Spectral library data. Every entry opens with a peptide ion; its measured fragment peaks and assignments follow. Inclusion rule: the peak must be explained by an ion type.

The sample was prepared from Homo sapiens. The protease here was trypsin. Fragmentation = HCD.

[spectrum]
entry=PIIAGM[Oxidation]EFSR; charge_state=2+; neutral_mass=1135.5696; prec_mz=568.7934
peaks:
175.12 [0.05] = y1+
183.15 [1.00] = a2+
211.14 [0.59] = b2+
245.13 [0.01] = y2-NH3+
262.15 [0.02] = y2+
324.23 [0.10] = b3+
367.27 [0.02] = a4+
395.27 [0.03] = b4+
409.22 [0.07] = y3+
538.26 [0.03] = y4+
621.30 [0.01] = y5-CH4SO+
678.32 [0.21] = y6-CH4SO+
685.30 [0.02] = y5+
742.32 [0.12] = y6+
749.36 [0.33] = y7-CH4SO+
813.36 [0.18] = y7+
862.44 [0.42] = y8-CH4SO+
926.44 [0.27] = y8+
975.53 [0.04] = y9-CH4SO+
1039.53 [0.04] = y9+
Posterior probability: 0.99